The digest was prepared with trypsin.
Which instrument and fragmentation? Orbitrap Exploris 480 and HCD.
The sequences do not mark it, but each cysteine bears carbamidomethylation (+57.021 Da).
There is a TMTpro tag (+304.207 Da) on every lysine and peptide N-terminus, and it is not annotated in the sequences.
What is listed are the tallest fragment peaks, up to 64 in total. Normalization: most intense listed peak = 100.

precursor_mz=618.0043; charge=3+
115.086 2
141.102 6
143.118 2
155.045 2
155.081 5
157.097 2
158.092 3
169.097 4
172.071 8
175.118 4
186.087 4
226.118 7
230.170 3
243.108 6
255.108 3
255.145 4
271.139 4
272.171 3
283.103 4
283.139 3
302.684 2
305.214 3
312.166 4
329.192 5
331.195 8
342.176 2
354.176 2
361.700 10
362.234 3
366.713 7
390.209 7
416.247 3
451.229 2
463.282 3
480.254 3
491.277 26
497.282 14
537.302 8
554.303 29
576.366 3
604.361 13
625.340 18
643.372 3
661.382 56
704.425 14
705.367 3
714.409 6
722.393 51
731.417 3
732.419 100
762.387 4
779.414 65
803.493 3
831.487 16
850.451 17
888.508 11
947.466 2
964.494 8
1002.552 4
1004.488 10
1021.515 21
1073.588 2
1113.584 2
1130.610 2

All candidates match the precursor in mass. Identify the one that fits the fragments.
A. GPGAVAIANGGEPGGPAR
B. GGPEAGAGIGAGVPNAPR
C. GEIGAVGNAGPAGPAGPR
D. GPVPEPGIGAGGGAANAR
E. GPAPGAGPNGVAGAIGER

Select C (GEIGAVGNAGPAGPAGPR). For the b and y ions, the match counts are 4 for A, 4 for B, 23 for C, 2 for D and 2 for E.

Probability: 99%
Annotation:
| m/z | ion |
|---|---|
| 141.10 | int. PA-CO |
| 155.08 | int. GP |
| 157.10 | int. VG |
| 158.09 | y1-NH3 |
| 169.10 | int. PA |
| 172.07 | int. GN |
| 175.12 | y1 |
| 186.09 | int. NA |
| 226.12 | int. AGP |
| 243.11 | int. GNA |
| 255.15 | y2-NH3 |
| 271.14 | int. VGN |
| 272.17 | y2 |
| 283.14 | int. GPAG |
| 305.21 | cleaved tag |
| 312.17 | y3-NH3 |
| 329.19 | y3 |
| 342.18 | int. AVGN |
| 361.70 | y8²⁺ |
| 362.23 | b1 |
| 390.21 | y9²⁺ |
| 451.23 | int. PAGPAG |
| 463.28 | a2 |
| 480.25 | y5-NH3 |
| 491.28 | b2 |
| 497.28 | y5 |
| 554.30 | y6 |
| 576.37 | a3 |
| 604.36 | b3 |
| 625.34 | y7 |
| 643.37 | b4-H2O |
| 661.38 | b4 |
| 704.43 | a5 |
| 705.37 | y8-NH3 |
| 714.41 | b5-H2O |
| 722.39 | y8 |
| 732.42 | b5 |
| 762.39 | y9-NH3 |
| 779.41 | y9 |
| 803.49 | a6 |
| 831.49 | b6 |
| 850.45 | y10 |
| 888.51 | b7 |
| 947.47 | y11-NH3 |
| 964.49 | y11 |
| 1002.55 | b8 |
| 1004.49 | y12-NH3 |
| 1021.52 | y12 |
| 1073.59 | b9 |
| 1113.58 | b10-NH3 |
| 1130.61 | b10 |